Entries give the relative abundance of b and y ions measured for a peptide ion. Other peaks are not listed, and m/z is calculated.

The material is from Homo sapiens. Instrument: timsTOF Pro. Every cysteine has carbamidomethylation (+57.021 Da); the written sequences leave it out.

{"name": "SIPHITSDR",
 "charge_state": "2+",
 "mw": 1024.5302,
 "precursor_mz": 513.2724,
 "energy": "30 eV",
 "m_z": [377.18, 478.23, 591.31, 728.37, 825.42],
 "intensity": [50, 83, 100, 79, 48],
 "assignment": ["y3", "y4", "y5", "y6", "y7"]}

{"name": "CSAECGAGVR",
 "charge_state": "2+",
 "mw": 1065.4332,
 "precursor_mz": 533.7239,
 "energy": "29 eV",
 "m_z": [402.25, 459.27, 619.30, 748.34, 819.38, 906.41],
 "intensity": [41, 50, 100, 43, 55, 25],
 "assignment": ["y4", "y5", "y6", "y7", "y8", "y9"]}

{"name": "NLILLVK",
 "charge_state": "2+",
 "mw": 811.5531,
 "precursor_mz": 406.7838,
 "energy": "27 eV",
 "m_z": [246.18, 359.27, 472.35, 585.43, 698.52],
 "intensity": [68, 67, 100, 54, 25],
 "assignment": ["y2", "y3", "y4", "y5", "y6"]}

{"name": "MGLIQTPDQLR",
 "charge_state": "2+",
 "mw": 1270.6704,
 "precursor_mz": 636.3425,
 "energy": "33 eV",
 "m_z": [302.15, 415.24, 416.26, 628.34, 644.34, 729.39, 857.45, 970.53, 1097.57],
 "intensity": [55, 95, 72, 49, 75, 91, 100, 63, 72],
 "assignment": ["b3", "b4", "y3", "y5", "b6", "y6", "y7", "y8", "b10"]}

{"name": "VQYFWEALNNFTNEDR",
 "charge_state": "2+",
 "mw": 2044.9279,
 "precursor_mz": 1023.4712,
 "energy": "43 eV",
 "m_z": [391.20, 533.23, 634.28, 781.35, 853.39, 895.39, 1009.43, 1122.52, 1265.59, 1412.66, 1508.68],
 "intensity": [58, 88, 100, 53, 17, 36, 21, 60, 58, 38, 97],
 "assignment": ["b3", "y4", "y5", "y6", "b6", "y7", "y8", "y9", "b10", "b11", "y12"]}

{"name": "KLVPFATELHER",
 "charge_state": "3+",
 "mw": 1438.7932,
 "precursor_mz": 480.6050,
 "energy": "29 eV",
 "m_z": [242.19, 304.16, 341.25, 441.22, 500.30, 501.75, 550.28, 554.30, 585.38, 656.41, 683.35, 784.39, 855.43, 1002.50, 1099.55],
 "intensity": [67, 50, 35, 69, 52, 63, 68, 38, 32, 46, 100, 79, 34, 95, 19],
 "assignment": ["b2", "y2", "b3", "y3", "b9^2+", "y8^2+", "y9^2+", "y4", "b5", "b6", "y5", "y6", "y7", "y8", "y9"]}

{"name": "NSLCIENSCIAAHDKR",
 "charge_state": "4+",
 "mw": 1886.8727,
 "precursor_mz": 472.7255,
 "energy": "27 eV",
 "m_z": [303.21, 315.17, 475.20, 485.75, 529.26, 555.30, 586.29, 626.34, 697.37, 717.32, 810.46, 970.49, 1057.52],
 "intensity": [34, 34, 100, 51, 26, 27, 48, 23, 29, 21, 34, 15, 30],
 "assignment": ["y2", "b3", "b4", "y8^2+", "y9^2+", "y4", "y10^2+", "y5", "y6", "b6", "y7", "y8", "y9"]}

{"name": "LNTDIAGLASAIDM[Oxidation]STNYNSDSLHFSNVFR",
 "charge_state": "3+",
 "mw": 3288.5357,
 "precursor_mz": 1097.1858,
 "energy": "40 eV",
 "m_z": [557.29, 628.33, 798.44, 869.47, 1075.47, 1132.01, 1167.53, 1211.04, 1331.61, 1367.13],
 "intensity": [44, 22, 100, 34, 65, 90, 77, 54, 7, 75],
 "assignment": ["b5", "b6", "b8", "b9", "y18^2+", "y19^2+", "y20^2+", "y21^2+", "y24^2+", "y25^2+"]}

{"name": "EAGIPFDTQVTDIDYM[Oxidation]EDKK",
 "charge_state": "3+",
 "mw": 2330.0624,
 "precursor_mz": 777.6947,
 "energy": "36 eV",
 "m_z": [258.11, 371.19, 415.19, 519.28, 730.34, 801.37, 829.38, 932.42, 944.40, 959.45, 980.95, 1057.49, 1058.52, 1066.00, 1172.51, 1273.56, 1372.63],
 "intensity": [44, 66, 27, 13, 12, 16, 15, 14, 20, 18, 100, 7, 32, 16, 28, 19, 10],
 "assignment": ["b3", "b4", "y6^2+", "y4", "b7", "y13^2+", "y6", "y15^2+", "y7", "b9", "y16^2+", "y8", "b10", "y18^2+", "y9", "y10", "y11"]}

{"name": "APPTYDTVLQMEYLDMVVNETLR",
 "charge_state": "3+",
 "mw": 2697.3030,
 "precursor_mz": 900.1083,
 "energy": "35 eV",
 "m_z": [288.20, 389.25, 518.29, 632.34, 645.29, 676.85, 731.40, 741.37, 746.34, 806.89, 830.47, 845.40, 870.92, 958.49, 961.51, 1027.52, 1076.54, 1086.55, 1189.62, 1346.63],
 "intensity": [23, 34, 28, 33, 33, 39, 100, 43, 35, 43, 25, 36, 58, 47, 44, 57, 39, 18, 49, 19],
 "assignment": ["y2", "y3", "y4", "y5", "b6", "y11^2+", "y6", "y12^2+", "b7", "y13^2+", "y7", "b8", "y14^2+", "b9", "y8", "y17^2+", "y9", "b10", "y10", "b12"]}

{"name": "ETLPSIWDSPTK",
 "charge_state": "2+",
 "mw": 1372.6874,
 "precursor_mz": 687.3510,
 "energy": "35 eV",
 "m_z": [432.25, 547.27, 641.35, 733.35, 846.44, 933.47, 1030.52],
 "intensity": [55, 38, 35, 51, 32, 45, 100],
 "assignment": ["y4", "y5", "b6", "y6", "y7", "y8", "y9"]}

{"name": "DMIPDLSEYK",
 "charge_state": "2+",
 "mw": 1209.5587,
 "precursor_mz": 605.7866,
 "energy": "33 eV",
 "m_z": [247.07, 639.33, 754.36, 851.41, 964.50],
 "intensity": [60, 39, 47, 100, 30],
 "assignment": ["b2", "y5", "y6", "y7", "y8"]}